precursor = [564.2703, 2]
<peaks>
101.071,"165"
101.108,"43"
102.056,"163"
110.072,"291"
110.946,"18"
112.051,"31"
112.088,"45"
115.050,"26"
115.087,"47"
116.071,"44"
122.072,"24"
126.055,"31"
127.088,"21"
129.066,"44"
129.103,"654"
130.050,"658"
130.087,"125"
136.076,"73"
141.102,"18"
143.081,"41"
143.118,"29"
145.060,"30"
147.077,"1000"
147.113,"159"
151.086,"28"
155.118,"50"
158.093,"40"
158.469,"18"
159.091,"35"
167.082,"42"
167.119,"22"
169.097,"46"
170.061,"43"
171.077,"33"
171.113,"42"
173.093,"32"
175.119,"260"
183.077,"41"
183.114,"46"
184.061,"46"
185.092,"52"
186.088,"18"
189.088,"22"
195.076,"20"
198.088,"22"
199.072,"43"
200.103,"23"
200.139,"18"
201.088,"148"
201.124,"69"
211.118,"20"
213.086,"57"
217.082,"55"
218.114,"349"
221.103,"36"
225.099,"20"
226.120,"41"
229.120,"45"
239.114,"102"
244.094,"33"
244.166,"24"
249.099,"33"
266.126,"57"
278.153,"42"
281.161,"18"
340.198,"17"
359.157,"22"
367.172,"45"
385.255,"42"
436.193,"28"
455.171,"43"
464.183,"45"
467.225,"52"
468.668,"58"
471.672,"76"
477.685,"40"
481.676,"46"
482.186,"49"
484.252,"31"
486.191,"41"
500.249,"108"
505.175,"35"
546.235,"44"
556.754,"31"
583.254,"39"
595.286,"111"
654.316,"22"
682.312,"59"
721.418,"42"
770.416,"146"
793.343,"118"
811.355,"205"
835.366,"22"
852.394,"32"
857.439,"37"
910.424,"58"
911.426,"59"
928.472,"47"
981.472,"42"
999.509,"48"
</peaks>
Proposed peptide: VETHQSEVAQ
Reliability: 99%
Mods: none
Formula: C46H74N14O19
Calculated mass: 1126.5255 Da
Precursor mass error: +0.5 ppm
Intensity explained: 52%
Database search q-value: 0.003
Organism: Homo sapiens
Peptide ends: one end was not made by the enzyme
Stretches of unproven order: V1-E2, T3-H4
Assigned peaks: 101.071 (imm Q), 102.056 (imm E), 110.072 (imm H), 129.066 (y1-H2O+), 130.050 (y1-NH3+), 143.118 (int. VA-CO), 147.077 (y1+), 171.113 (int. VA), 189.088 (int. SE-CO), 199.072 (int. SE-H2O), 200.103 (y2-H2O+), 201.088 (y2-NH3+), 201.124 (a2+), 211.118 (int. TH-CO), 217.082 (int. SE), 218.114 (y2+), 221.103 (int. TH-H2O), 229.120 (b2+), 239.114 (int. TH), 266.126 (int. HQ), 367.172 (int. THQ), 467.225 (b4+), 595.286 (b5+), 682.312 (b6+), 793.343 (b7-H2O+), 811.355 (b7+), 910.424 (b8+), 911.426 (b8+ M+1), 981.472 (b9+)

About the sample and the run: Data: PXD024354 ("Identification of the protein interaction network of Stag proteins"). Source organism: Homo sapiens. Conditions of this sample: strain: HCT116 RAD21-mAID-mClover OsTIR1; material: chromatin-bound protein immunoprecipitate. Digestion was done with trypsin. The spectra were recorded on Q Exactive. Fragment m/z values are singly charged equivalents where a charge could be assigned, and as recorded otherwise.